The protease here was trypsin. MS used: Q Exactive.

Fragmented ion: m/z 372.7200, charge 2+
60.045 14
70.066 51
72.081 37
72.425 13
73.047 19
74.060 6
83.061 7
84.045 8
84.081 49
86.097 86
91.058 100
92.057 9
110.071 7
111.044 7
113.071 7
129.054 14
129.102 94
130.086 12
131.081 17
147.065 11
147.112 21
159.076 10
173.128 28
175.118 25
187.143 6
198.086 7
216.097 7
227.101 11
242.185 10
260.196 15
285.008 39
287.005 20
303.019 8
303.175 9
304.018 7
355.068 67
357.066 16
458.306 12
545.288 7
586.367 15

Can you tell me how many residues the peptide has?
It contains 8 residues.

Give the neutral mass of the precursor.
The neutral mass is 743.425 Da, from (m/z − 1.00728) × 2.

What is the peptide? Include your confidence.
1) ASGAAVIR (confidence 95%)

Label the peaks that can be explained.
60.05	imm(S)
72.08	imm(V)
86.10	imm(L/I)
131.08	a2
159.08	b2
175.12	y1
198.09	b3-H2O
216.10	b3
458.31	y4
586.37	y6

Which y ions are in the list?
y1, y4 and y6.